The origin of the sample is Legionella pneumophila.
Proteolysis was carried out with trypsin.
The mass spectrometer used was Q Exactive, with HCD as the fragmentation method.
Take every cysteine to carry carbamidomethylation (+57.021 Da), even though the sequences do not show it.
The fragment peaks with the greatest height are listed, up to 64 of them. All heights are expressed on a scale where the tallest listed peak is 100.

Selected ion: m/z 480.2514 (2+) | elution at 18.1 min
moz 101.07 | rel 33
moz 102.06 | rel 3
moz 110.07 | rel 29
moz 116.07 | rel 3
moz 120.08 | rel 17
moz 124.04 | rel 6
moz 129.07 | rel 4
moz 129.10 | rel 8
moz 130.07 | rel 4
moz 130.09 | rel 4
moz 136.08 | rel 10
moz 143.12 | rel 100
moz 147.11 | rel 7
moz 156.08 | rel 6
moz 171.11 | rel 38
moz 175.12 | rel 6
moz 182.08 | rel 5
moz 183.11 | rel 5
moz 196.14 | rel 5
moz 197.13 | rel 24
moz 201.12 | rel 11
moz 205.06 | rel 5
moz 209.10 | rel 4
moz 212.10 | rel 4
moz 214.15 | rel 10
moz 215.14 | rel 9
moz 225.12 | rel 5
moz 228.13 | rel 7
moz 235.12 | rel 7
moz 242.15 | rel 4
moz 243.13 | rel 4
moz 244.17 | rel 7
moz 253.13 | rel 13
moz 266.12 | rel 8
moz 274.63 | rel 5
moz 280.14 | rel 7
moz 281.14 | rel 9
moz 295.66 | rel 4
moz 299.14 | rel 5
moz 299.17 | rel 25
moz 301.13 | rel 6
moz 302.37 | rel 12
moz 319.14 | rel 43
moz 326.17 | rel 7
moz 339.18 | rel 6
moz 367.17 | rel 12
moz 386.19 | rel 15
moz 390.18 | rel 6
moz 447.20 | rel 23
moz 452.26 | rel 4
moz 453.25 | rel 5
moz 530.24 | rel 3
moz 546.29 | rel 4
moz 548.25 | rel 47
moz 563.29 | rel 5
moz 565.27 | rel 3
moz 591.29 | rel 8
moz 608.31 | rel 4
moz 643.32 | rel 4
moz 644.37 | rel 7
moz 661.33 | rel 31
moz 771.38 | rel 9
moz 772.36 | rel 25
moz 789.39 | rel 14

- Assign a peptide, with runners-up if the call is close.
  AVQITGAHY
Confidence in the match: very strong

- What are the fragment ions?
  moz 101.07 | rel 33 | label immonium Q
moz 102.06 | rel 3 | label none
moz 110.07 | rel 29 | label immonium H
moz 116.07 | rel 3 | label none
moz 120.08 | rel 17 | label none
moz 124.04 | rel 6 | label none
moz 129.07 | rel 4 | label internal GA
moz 129.10 | rel 8 | label none
moz 130.07 | rel 4 | label none
moz 130.09 | rel 4 | label none
moz 136.08 | rel 10 | label immonium Y
moz 143.12 | rel 100 | label a2
moz 147.11 | rel 7 | label none
moz 156.08 | rel 6 | label none
moz 171.11 | rel 38 | label b2
moz 175.12 | rel 6 | label none
moz 182.08 | rel 5 | label y1
moz 183.11 | rel 5 | label none
moz 196.14 | rel 5 | label none
moz 197.13 | rel 24 | label internal IT-H2O
moz 201.12 | rel 11 | label none
moz 205.06 | rel 5 | label none
moz 209.10 | rel 4 | label internal AH
moz 212.10 | rel 4 | label none
moz 214.15 | rel 10 | label internal QI-CO
moz 215.14 | rel 9 | label internal IT
moz 225.12 | rel 5 | label none
moz 228.13 | rel 7 | label internal VQ
moz 235.12 | rel 7 | label none
moz 242.15 | rel 4 | label internal QI
moz 243.13 | rel 4 | label none
moz 244.17 | rel 7 | label none
moz 253.13 | rel 13 | label none
moz 266.12 | rel 8 | label internal GAH
moz 274.63 | rel 5 | label y5++
moz 280.14 | rel 7 | label none
moz 281.14 | rel 9 | label none
moz 295.66 | rel 4 | label none
moz 299.14 | rel 5 | label none
moz 299.17 | rel 25 | label b3
moz 301.13 | rel 6 | label y2-H2O
moz 302.37 | rel 12 | label none
moz 319.14 | rel 43 | label y2
moz 326.17 | rel 7 | label none
moz 339.18 | rel 6 | label none
moz 367.17 | rel 12 | label internal TGAH
moz 386.19 | rel 15 | label y7-H2O++
moz 390.18 | rel 6 | label y3
moz 447.20 | rel 23 | label y4
moz 452.26 | rel 4 | label none
moz 453.25 | rel 5 | label none
moz 530.24 | rel 3 | label y5-H2O
moz 546.29 | rel 4 | label none
moz 548.25 | rel 47 | label y5
moz 563.29 | rel 5 | label none
moz 565.27 | rel 3 | label none
moz 591.29 | rel 8 | label none
moz 608.31 | rel 4 | label none
moz 643.32 | rel 4 | label y6-H2O
moz 644.37 | rel 7 | label none
moz 661.33 | rel 31 | label y6
moz 771.38 | rel 9 | label y7-H2O
moz 772.36 | rel 25 | label y7-NH3
moz 789.39 | rel 14 | label y7

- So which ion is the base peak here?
  The peak at m/z 143.12 comes from a2, that is, the first 2 residues (AV), charge 1+, minus CO.